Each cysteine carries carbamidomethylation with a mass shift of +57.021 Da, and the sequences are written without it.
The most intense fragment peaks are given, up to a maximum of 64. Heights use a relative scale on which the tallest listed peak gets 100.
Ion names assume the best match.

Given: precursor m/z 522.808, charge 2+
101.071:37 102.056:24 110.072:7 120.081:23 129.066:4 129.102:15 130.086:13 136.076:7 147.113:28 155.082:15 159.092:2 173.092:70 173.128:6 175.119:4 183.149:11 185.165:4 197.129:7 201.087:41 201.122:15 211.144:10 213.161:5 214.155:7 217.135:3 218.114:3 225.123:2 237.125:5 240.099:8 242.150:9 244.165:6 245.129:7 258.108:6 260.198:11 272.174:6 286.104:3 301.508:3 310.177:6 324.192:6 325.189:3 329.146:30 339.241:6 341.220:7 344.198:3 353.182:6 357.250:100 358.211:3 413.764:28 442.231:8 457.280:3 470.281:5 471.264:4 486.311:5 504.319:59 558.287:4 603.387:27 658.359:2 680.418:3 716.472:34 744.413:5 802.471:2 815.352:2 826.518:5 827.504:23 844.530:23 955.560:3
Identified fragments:
y1	147.113
y2	260.198
y3	357.250
y4	504.319
y5	603.387
y6	716.472
y7	844.530
b2	201.087
b3	329.146
b4	442.231
y1-18	129.102
y1-17	130.086
y3-18	339.241
y4-18	486.311
y7-17	827.504
y8-18	955.560
a2	173.092
int PL-28	183.149
int LV-28	185.165
int PL	211.144
int LV	213.161
int QL-28	214.155
int FP-28	217.135
int EQ-18	240.099
int QL	242.150
int FP	245.129
int EQ	258.108
int QLV	341.220
int VFP	344.198
int FPL	358.211
int LVFP	457.280
imm. Q	101.071
imm. E	102.056
imm. F	120.081
Shortlist:
1. AEQLVFPLK	99%
Formula: C50H81N11O13
Calculated monoisotopic mass: 1043.6015 Da
Share of listed intensity explained: 79%
Backbone bonds with an ion: 7 of 8
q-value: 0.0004
Source protein: UTP14A small subunit processome component (UTP14A, A0A8V0YPS6)
Organism: Gallus gallus

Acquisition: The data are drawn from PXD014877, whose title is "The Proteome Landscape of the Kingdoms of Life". Conditions of this sample: organism: Gallus gallus; fraction: high-pH fraction 7. Proteins were subjected to digestion with trypsin. Acquisition: HCD on Q Exactive.